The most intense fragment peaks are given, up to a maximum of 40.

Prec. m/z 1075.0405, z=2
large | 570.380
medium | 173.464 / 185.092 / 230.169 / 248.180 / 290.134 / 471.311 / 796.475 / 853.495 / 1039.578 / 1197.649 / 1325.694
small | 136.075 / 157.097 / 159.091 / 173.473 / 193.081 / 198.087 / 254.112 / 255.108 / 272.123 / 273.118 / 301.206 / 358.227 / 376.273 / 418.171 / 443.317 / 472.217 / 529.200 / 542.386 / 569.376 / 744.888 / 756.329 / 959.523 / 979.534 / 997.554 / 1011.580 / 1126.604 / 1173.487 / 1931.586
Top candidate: [+229.1629]-AGIVPEGWSAQYGNTVPSS
Probability correct: 99%
Modified residues: a TMT 6/10/11-plex tag on the N-terminus
Formula: C93[13C]4H146N23[15N]O31
Calculated monoisotopic mass: 2148.0690 Da
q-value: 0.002
From protein: Glucoamylase (CTHT_0002240, G0RZA2)
Location: 501-519
Neutral mass: 2148.066 Da
Fragment ions:
- y2, 193.08
- y3, 290.13
- b1, 301.21
- b2, 358.23
- b3, 471.31
- b4, 570.38
- b6, 796.48
- b7, 853.50
- b8, 1039.58
- b9, 1126.60
- b10, 1197.65
- b11, 1325.69
- y3-H2O, 272.12
- a3, 443.32
- a4, 542.39
- a8, 1011.58
- int(PS-CO), 157.10
- int(PS), 185.09
- int(GNT-H2O), 255.11
- int(GNT), 273.12
- imm Y, 136.08
- imm W, 159.09
- whole tag, 230.17

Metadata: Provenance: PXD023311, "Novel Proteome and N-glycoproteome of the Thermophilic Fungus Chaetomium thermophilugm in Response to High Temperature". Sampled organism(s): Thermochaetoides thermophila. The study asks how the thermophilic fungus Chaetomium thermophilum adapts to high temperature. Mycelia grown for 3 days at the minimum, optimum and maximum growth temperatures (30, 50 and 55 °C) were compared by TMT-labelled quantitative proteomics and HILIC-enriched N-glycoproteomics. Experimental condition: strain: CGMCC 3.17990; material: mycelium; medium: CCM medium; time: 3 days growth; temperature: 30, 50 and 55 °C mixed in one TMT set; fraction: 4. The protein sample was treated with trypsin for digestion. Instrument: Q Exactive Plus; fragmentation: HCD.